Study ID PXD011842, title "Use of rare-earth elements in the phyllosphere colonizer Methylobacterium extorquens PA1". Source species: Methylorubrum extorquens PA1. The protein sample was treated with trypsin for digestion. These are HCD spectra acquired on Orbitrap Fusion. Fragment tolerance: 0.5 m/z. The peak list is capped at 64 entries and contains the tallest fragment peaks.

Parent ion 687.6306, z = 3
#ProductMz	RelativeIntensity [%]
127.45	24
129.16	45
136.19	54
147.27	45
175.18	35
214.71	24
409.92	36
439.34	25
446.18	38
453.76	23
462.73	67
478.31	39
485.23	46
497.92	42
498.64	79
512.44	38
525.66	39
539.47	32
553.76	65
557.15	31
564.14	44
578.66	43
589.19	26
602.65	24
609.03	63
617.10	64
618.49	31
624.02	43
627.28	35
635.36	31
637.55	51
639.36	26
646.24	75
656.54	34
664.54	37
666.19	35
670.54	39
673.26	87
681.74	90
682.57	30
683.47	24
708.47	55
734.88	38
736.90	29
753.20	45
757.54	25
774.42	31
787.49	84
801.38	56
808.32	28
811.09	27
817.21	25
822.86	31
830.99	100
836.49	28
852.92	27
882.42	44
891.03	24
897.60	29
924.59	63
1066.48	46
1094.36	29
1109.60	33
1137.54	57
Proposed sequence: [+43.0058]-ASRGEETYEAHC[+57.0215]TSTYR
P(correct): 0.50
Precursor neutral mass: 2059.870 Da
Peak annotations: 175.18 (y1), 439.34 (y3), 627.28 (y5), 787.49 (y6), 924.59 (y7), 498.64 (y8++), 673.26 (b6), 774.42 (b7), 1066.48 (b9), 1137.54 (b10), 681.74 (p-H2O+++), 136.19 (imm Y)